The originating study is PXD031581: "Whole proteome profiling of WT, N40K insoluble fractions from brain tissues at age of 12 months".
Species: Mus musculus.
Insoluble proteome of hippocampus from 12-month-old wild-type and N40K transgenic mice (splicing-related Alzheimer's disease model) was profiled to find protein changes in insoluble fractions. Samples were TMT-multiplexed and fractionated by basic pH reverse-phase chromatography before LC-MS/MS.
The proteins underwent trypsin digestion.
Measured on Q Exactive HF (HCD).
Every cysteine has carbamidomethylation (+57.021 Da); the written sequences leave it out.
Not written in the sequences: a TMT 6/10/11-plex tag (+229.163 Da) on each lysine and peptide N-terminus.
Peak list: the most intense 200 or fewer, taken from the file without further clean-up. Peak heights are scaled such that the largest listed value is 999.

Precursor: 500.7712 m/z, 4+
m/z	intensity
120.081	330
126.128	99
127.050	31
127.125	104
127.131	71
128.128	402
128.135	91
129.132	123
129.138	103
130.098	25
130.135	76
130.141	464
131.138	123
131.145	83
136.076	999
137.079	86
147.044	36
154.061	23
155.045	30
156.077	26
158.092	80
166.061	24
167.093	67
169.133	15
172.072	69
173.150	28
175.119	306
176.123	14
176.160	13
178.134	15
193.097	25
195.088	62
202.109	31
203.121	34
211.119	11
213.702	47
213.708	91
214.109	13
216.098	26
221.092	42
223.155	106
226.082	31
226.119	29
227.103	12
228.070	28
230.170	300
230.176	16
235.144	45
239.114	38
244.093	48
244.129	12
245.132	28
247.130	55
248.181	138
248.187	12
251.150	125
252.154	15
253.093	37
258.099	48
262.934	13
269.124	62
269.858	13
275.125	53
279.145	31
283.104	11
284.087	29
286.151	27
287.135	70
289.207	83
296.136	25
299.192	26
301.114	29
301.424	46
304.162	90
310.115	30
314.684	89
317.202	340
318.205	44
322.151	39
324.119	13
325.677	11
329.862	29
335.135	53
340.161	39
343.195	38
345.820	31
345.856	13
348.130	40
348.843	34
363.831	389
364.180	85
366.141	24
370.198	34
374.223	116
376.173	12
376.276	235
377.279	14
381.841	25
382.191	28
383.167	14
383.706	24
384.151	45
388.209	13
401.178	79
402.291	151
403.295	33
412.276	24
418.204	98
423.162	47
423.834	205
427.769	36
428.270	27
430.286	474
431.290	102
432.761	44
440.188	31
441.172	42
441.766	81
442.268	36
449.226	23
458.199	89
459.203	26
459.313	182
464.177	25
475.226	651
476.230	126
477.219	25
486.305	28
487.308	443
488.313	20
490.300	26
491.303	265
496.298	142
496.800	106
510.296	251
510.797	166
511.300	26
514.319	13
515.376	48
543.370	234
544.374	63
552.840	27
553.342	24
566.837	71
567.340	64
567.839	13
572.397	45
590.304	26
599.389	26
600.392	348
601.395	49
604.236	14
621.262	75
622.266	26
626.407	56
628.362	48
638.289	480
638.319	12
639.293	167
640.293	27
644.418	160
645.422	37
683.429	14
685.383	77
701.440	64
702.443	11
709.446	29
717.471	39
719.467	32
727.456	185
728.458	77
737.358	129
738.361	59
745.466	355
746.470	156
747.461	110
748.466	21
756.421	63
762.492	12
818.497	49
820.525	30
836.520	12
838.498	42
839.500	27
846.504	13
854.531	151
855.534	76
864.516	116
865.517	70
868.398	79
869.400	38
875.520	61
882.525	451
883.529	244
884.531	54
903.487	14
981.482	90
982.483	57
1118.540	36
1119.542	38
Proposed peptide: SLITTHHLMVYGNER - secure
PTMs: only the fixed ones; Molecular formula: C85[13C]4H143N24[15N]O25S; Backbone bonds with an ion: 14 of 14; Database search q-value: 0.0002; Organism: Mus musculus; Order not fixed by the main ion series: none
Fragment ions:
- y1, 175.12
- y2, 304.16
- y3, 418.20
- y4, 475.23
- y5, 638.29
- y6, 737.36
- y7, 868.40
- y8, 981.48
- y9, 1118.54
- b1, 317.20
- b2, 430.29
- b3, 543.37
- b4, 644.42
- b5, 745.47
- b6, 882.53
- b6++, 441.77
- b7++, 510.30
- b8++, 566.84
- y1-NH3, 158.09
- y2-H2O, 286.15
- y2-NH3, 287.14
- y3-NH3, 401.18
- y4-NH3, 458.20
- y5-NH3, 621.26
- b2-H2O, 412.28
- b4-H2O, 626.41
- b5-H2O, 727.46
- b6-H2O, 864.52
- b6-H2O++, 432.76
- a1, 289.21
- a2, 402.29
- a3, 515.38
- a5, 717.47
- a6, 854.53
- int GN, 172.07
- int YG-CO, 193.10
- int TH-CO, 211.12
- int NE-CO, 216.10
- int YG, 221.09
- int HL-CO, 223.16
- int NE-H2O, 226.08
- int TH, 239.11
- int NE, 244.09
- int LM, 245.13
- int HH-CO, 247.13
- int HL, 251.15
- int HH, 275.13
- int GNE-H2O, 283.10
- int GNE, 301.11
- int TTH-H2O, 322.15
- int YGN, 335.14
- int TTH, 340.16
- int THH, 376.17
- int HLM, 382.19
- int HHL, 388.21
- int YGNE, 464.18
- int TTHH, 477.22
- immonium Y, 136.08
- cleaved tag, 230.17
- reporter, 126.13
- reporter, 127.13
- reporter, 127.13
- reporter, 128.13
- reporter, 128.14
- reporter, 129.13
- reporter, 129.14
- reporter, 130.14
- reporter, 130.14
- reporter, 131.14
- reporter, 131.15
- immonium Y isotope, 137.08
- y1 isotope, 176.12
- int HL isotope, 252.15
- b1 isotope, 318.21
- a2 isotope, 403.30
- b2 isotope, 431.29
- b6++ isotope, 442.27
- y4-NH3 isotope, 459.20
- y4 isotope, 476.23
- b7++ isotope, 510.80
- b7++ 2nd isotope, 511.30
- b3 isotope, 544.37
- b8++ isotope, 567.34
- b8++ 2nd isotope, 567.84
- y5-NH3 isotope, 622.27
- y5 isotope, 639.29
- y5 2nd isotope, 640.29
- b4 isotope, 645.42
- b5-H2O isotope, 728.46
- y6 isotope, 738.36
- b5 isotope, 746.47
- a6 isotope, 855.53
- b6-H2O isotope, 865.52
- y7 isotope, 869.40
- b6 isotope, 883.53
- b6 2nd isotope, 884.53
- y8 isotope, 982.48
- y9 isotope, 1119.54